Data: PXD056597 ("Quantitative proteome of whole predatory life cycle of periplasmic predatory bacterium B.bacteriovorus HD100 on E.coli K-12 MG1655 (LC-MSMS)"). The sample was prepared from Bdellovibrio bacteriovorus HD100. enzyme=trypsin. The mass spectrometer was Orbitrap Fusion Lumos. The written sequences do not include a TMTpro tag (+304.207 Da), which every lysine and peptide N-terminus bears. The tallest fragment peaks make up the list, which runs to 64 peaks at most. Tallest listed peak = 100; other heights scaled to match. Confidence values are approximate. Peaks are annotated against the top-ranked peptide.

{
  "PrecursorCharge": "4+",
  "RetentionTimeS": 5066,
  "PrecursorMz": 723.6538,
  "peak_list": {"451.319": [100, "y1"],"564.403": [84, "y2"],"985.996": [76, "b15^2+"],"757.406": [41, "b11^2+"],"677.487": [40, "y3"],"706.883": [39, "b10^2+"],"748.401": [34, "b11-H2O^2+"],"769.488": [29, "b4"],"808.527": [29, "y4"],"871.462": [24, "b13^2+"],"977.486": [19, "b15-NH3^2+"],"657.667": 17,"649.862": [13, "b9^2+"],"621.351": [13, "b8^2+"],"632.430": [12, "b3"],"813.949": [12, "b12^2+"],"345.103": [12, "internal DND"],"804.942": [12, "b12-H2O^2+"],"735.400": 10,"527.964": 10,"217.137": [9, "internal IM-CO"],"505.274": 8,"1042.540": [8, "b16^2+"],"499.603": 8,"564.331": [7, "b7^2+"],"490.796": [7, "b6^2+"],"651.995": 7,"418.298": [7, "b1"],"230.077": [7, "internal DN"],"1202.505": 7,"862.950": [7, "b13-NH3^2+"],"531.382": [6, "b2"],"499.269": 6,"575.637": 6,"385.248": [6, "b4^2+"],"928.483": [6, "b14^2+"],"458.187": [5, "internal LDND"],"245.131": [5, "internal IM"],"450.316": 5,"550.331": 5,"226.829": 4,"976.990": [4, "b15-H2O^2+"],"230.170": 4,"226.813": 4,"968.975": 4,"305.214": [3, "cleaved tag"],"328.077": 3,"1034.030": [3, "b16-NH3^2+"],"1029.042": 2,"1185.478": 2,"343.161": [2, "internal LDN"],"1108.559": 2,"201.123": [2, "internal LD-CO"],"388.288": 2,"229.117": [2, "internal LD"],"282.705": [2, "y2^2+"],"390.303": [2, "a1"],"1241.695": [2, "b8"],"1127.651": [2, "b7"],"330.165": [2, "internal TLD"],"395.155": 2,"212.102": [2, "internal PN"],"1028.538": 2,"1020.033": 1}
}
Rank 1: IITHPNFNGNTLDNDIMLIK - confident, 99%
Mods: only the fixed ones
Chemical formula: C117[13C]14H213N29[15N]4O37S
Calculated monoisotopic mass: 2890.5872 Da
Cleavages seen: 18 of 19
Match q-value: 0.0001
Protein: Trypsin (P00761)
Protein positions: 78-97
Precursor neutral mass: 2890.586 Da
Residues the ladder does not order: P5-N6